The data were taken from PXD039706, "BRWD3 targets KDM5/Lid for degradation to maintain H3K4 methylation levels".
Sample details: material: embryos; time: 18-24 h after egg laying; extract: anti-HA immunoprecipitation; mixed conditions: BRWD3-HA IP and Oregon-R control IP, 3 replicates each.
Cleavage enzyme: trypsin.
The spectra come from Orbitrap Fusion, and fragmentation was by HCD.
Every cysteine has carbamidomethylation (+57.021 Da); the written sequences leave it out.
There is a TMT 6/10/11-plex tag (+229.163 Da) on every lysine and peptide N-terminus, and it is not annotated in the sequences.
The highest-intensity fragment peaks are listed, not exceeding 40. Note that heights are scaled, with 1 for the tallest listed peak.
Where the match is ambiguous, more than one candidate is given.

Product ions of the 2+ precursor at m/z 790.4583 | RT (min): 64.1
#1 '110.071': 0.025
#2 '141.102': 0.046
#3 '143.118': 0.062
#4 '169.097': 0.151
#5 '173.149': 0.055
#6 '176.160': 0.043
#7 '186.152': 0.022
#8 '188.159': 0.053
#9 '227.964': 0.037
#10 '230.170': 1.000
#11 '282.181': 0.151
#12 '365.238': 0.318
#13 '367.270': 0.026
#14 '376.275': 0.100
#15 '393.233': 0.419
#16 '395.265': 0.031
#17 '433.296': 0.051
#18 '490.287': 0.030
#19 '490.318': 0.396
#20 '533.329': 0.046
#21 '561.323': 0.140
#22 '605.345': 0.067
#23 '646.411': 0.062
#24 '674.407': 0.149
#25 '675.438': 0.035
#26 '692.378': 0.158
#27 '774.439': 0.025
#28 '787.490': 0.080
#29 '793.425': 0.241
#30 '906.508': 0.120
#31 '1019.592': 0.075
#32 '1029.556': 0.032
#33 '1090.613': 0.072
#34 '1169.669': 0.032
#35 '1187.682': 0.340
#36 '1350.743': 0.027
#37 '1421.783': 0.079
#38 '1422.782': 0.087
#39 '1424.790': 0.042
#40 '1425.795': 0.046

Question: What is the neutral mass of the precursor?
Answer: With 1.00728 as the proton mass, (m/z − 1.00728) × 2 = 1578.902 Da.

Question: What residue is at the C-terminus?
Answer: Lysine, K.

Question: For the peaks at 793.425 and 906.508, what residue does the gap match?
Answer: The observed gap, 113.083, agrees with the residue mass of leucine or isoleucine (L/I), 113.084.

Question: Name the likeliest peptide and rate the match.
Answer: YPALLTSDGGK
Confidence in the match: 99%

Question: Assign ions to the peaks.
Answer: int(PA-CO) = 141.102; int(PA) = 169.097; cleaved tag = 230.170; int(PAL) = 282.181; a1 = 365.238; y1 = 376.275; b1 = 393.233; int(PALL) = 395.265; y2 = 433.296; b2 = 490.287; y3 = 490.318; a3 = 533.329; b3 = 561.323; y4 = 605.345; a4 = 646.411; b4 = 674.407; y5 = 692.378; b5 = 787.490; y6 = 793.425; y7 = 906.508; y8 = 1019.592; y10-H2O = 1169.669; y10 = 1187.682